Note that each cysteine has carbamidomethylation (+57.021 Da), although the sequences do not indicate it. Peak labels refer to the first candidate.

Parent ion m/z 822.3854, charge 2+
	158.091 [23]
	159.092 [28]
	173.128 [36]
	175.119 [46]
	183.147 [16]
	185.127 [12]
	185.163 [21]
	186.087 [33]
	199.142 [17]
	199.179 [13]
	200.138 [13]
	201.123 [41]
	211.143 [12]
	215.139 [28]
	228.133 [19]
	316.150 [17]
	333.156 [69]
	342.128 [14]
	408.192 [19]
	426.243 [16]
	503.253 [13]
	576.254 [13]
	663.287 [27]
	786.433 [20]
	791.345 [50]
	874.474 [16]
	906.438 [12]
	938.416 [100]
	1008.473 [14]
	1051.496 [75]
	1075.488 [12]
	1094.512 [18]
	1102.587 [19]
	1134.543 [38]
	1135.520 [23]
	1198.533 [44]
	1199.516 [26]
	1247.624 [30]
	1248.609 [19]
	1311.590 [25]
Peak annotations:
175.119,y1
503.253,y4
663.287,y5
791.345,y6
938.416,y7
1051.496,y8
1198.533,y9
186.087,b2
333.156,b3
1247.624,y10-CH4SO
576.254,b5-NH3
158.091,a2
408.192,int(FLM[Oxidation])
Peptide: NAFLM[Oxidation]LFQCAQER
P(correct): 99%
Modified residues: oxidation on M5
Elemental formula: C71H110N20O21S2
Mass error: -2.0 ppm
Matched intensity: 50%
Cleavages seen: 9 of 12
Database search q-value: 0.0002
Residues whose order the peaks leave open: N1-A2, A10-E12

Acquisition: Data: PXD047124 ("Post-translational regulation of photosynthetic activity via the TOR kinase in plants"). Source species: Nicotiana benthamiana. Experimental condition: material: leaf; treatment: biotin labelling; time: 30 min; extract: streptavidin enrichment of biotinylated proteins. The digesting enzyme was trypsin. MS/MS on Q Exactive, fragmentation by HCD.